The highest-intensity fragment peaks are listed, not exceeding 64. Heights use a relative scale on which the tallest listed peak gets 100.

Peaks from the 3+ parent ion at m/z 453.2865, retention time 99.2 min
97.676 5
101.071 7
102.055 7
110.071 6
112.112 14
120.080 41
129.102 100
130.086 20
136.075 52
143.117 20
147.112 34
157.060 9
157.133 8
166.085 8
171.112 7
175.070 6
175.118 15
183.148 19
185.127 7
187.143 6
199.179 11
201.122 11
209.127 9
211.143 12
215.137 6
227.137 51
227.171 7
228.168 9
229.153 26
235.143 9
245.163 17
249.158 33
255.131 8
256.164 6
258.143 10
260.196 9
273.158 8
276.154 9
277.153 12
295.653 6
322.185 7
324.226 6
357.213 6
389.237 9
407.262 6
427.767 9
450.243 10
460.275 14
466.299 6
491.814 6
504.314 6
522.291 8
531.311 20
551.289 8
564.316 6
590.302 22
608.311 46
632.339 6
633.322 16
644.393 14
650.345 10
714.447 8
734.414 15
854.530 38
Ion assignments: 129.102 is y1-H2O+ | 136.075 is imm(Y) | 854.530 is y8+ | 147.112 is y1+ | 249.158 is a2+ | 130.086 is y1-NH3+ | 531.311 is y5+ | 644.393 is y6+ | 460.275 is y4+ | 277.153 is b2+ | 258.143 is y2-H2O+ | 389.237 is y3+ | 427.767 is y8++ | 276.154 is y2+ | 714.447 is b6+ | 102.055 is imm(E) | 466.299 is internal PILAA | 256.164 is internal LAA | 504.314 is b4+ | 324.226 is internal PIL | 491.814 is y9++
Candidate sequences:
1. LYVKPILAALEK: 99%
Molecular formula: C66H112N14O16
Explained intensity: 44%
Backbone bonds with an ion: 9 of 11
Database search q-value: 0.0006
Precursor neutral mass: 1356.838 Da

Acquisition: Protein cleavage by trypsin. Instrument: Q Exactive Plus, HCD.